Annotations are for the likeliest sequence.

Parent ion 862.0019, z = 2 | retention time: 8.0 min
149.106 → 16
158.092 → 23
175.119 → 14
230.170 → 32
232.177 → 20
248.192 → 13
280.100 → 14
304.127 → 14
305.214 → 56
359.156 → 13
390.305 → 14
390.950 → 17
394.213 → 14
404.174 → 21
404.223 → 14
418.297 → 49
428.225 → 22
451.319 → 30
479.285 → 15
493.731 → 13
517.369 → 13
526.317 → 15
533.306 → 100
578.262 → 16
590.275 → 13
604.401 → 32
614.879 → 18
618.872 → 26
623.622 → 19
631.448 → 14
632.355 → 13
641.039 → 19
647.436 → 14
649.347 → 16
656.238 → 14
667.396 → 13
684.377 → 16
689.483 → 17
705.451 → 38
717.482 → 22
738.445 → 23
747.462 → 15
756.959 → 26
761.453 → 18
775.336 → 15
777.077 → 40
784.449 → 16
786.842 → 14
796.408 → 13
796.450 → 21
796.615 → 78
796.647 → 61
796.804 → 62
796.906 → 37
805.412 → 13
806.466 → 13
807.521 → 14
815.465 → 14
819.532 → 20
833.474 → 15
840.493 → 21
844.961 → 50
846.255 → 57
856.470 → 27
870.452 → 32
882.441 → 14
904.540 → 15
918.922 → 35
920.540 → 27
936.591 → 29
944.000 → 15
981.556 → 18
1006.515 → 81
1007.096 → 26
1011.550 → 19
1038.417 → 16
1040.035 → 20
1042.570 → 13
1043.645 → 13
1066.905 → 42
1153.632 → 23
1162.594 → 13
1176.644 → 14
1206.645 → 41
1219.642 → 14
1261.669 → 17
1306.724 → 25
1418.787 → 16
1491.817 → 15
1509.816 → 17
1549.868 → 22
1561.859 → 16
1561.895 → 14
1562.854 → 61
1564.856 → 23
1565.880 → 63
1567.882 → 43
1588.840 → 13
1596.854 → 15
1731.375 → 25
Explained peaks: y1-NH3 158.092 | y1 175.119 | cleaved tag 305.214 | a1 390.305 | b1 418.297 | b2 517.369 | y5 533.306 | b3 604.401 | b4 717.482 | y10 1006.515 | b8-H2O 1043.645 | y12 1206.645
Top hit: (+304.21)-LVSISVGTEGTVTR [90%]
Calculated monoisotopic mass: 1721.9848 Da | Explained intensity: 19% | Backbone bonds with an ion: 6 of 13 | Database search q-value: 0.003 | Source protein: Cortactin-binding protein 2 (CTTNBP2, Q8WZ74) | Position in protein: 290-303 | Protein's organism: Homo sapiens | Neutral mass: 1721.989 Da

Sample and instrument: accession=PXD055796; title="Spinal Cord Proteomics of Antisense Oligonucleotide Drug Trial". The sample is from Homo sapiens. Sample conditions: run type: fraction series; material: spinal cord tissue; extract: high-pH reversed-phase peptide fraction; fraction: 05. The protein sample was treated with trypsin for digestion. Setup: Orbitrap Astral, HCD.